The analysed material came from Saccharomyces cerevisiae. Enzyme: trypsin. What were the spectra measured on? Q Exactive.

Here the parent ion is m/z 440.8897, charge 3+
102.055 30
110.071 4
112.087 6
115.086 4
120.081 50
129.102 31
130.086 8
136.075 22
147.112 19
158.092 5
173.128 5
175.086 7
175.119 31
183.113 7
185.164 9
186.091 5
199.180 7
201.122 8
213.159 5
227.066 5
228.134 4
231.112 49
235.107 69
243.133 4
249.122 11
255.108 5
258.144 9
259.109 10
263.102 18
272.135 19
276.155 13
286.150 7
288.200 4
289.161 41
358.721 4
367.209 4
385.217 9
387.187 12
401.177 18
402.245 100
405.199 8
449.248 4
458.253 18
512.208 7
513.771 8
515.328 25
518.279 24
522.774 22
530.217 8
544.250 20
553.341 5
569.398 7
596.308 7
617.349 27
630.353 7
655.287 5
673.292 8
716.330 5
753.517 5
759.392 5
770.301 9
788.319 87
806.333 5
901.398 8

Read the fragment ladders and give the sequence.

A neutral mass of 1319.647 Da follows from the precursor at m/z 440.8897 with charge 3+.

Beginning at water plus a proton (19.018), read the y ions from the C-terminus:
y1 175.119: +156.101 = R
y2 289.161: +114.042 = N
y3 402.245: +113.084 = L/I
y4 515.328: +113.083 = L/I
y5 630.353: +115.025 = D
y6 759.392: +129.039 = E
Last y ion to MH+: 561.26 = a stretch that the mass alone does not identify

Together the steps give [561.26 Da]EDLLNR, with each open stretch written as its mass. Leu and Ile weigh the same, so both are written L.

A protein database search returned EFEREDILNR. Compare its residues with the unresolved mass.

EFER weighs 561.255, for the gap of 561.26.
Calculated mass 1319.647 Da; observed 1319.647 Da.

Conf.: 0.99
Fragment ions:
m/z 175.119: y_1
m/z 289.161: y_2
m/z 402.245: y_3
m/z 515.328: y_4
m/z 630.353: y_5
m/z 759.392: y_6
m/z 458.253: y_7++
m/z 522.774: y_8++
m/z 596.308: y_9++
m/z 806.333: b_6
m/z 158.092: y_1-NH3
m/z 272.135: y_2-NH3
m/z 385.217: y_3-NH3
m/z 449.248: y_7-H2O++
m/z 513.771: y_8-H2O++
m/z 259.109: b_2-H2O
m/z 544.250: b_4-H2O
m/z 673.292: b_5-H2O
m/z 788.319: b_6-H2O
m/z 901.398: b_7-H2O
m/z 102.055: a_1
m/z 249.122: a_2
m/z 228.134: int LN
m/z 286.150: int ER
m/z 401.177: int RED
m/z 530.217: int ERED
m/z 112.087: R-NH3 immonium
m/z 120.081: F immonium